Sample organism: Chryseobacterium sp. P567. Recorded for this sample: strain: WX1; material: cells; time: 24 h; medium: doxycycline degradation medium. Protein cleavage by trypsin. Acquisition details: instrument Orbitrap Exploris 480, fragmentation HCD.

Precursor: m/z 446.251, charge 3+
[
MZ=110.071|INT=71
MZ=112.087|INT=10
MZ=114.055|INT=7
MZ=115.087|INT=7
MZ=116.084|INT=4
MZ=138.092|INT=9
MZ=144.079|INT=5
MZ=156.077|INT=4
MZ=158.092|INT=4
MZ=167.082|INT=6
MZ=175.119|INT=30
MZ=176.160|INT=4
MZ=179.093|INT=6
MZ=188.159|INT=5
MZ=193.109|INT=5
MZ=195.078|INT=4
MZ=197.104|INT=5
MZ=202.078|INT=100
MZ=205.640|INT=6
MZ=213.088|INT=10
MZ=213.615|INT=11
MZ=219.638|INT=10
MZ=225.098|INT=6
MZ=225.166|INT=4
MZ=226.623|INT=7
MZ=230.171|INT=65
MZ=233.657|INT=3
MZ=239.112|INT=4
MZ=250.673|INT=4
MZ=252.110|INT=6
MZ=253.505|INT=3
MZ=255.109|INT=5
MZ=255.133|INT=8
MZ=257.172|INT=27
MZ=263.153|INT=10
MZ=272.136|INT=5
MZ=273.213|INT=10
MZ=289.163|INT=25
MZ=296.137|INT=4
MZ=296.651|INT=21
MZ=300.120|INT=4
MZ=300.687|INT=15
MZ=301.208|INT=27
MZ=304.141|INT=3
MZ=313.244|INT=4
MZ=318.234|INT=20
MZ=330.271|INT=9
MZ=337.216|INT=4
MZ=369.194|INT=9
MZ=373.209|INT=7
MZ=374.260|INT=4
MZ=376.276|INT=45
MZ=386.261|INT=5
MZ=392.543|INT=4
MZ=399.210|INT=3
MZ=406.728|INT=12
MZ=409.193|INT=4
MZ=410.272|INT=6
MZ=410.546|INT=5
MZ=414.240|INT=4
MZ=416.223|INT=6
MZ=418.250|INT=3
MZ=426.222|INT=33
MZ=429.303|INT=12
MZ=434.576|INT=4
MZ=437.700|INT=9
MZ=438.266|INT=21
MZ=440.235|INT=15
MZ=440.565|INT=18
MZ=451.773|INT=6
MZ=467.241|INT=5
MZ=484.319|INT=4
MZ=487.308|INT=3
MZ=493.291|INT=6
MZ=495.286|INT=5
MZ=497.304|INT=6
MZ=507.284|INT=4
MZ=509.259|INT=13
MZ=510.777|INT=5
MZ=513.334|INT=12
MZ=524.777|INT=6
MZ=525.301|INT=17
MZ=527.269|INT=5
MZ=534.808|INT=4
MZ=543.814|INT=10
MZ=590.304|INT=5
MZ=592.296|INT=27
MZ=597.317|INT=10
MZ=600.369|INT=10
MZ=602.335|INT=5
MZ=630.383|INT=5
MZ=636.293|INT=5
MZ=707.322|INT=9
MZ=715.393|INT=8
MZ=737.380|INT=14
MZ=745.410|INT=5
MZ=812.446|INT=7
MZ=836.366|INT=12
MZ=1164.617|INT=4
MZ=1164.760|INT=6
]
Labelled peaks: 376.276: y1 +K(tmt) | 513.334: y2 +H | 257.172: y2(2+) | 600.369: y3 +S | 300.687: y3(2+) | 715.393: y4 +N(deam) | 812.446: y5 +P | 406.728: y5(2+) | 301.208: b1 +(tmt)-A | 438.266: b2 +H | 219.638: b2(2+) | 525.301: b3 +S | 263.153: b3(2+) | 737.380: b5 +PN(deam) | 369.194: b5(2+) | 507.284: b3-H2O | 273.213: a1 | 410.272: a2 | 497.304: a3 | 300.120: internal SPN(deam) | 110.071: immonium H | 230.171: tag ion
Top hit: (tmt)-AHSPN(deam)SHK(tmt) 99%
Elemental formula: C52[13C]8H95N15[15N]2O17
Stretches of unproven order: none